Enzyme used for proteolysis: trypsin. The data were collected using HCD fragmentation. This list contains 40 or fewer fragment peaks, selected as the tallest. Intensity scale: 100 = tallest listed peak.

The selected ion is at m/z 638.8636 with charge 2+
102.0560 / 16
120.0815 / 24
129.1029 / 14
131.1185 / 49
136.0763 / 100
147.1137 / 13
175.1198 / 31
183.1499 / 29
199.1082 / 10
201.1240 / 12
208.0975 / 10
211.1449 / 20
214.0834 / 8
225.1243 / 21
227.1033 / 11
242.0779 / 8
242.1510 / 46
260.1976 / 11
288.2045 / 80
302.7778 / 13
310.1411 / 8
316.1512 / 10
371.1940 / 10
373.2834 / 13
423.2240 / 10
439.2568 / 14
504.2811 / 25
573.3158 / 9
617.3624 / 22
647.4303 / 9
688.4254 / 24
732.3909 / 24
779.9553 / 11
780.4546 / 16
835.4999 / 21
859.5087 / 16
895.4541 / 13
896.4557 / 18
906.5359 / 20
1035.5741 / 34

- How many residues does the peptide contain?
  It has 11 residues.

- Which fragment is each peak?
  m/z 102.0560: imm. E
m/z 120.0815: imm. F
m/z 129.1029: y1-18
m/z 147.1137: y1
m/z 225.1243: b2-17
m/z 242.1510: b2
m/z 260.1976: y2
m/z 316.1512: int SLD
m/z 371.1940: b3
m/z 373.2834: y3
m/z 573.3158: y10-18^2
m/z 688.4254: y6
m/z 835.4999: y7
m/z 906.5359: y8
m/z 1035.5741: y9

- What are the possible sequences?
  LQEAFSLDLLK [firm]
Likely interfering peptide: ETPILDGYEYDITDLR, charge 3, m/z 638.31; its peaks: y1 175.1198, y2 288.2045, y4 504.2811, y5 617.3624, y6 732.3909, y7 895.4541